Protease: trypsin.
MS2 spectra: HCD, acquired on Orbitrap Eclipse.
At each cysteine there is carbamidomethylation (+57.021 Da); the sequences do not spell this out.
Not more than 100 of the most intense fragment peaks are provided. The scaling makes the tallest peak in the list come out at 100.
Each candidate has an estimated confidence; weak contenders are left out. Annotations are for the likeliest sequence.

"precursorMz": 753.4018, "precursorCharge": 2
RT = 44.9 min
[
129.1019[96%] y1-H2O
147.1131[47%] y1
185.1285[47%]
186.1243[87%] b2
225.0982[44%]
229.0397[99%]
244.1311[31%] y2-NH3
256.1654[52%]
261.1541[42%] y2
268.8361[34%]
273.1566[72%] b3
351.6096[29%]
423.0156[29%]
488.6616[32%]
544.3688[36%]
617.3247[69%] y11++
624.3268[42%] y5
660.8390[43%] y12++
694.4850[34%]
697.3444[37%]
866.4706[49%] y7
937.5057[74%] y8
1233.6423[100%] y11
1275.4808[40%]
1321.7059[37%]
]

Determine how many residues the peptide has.
A total of 14 residues.

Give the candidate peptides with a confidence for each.
GKSPAQAELSYLNK
Chance of being right: 99%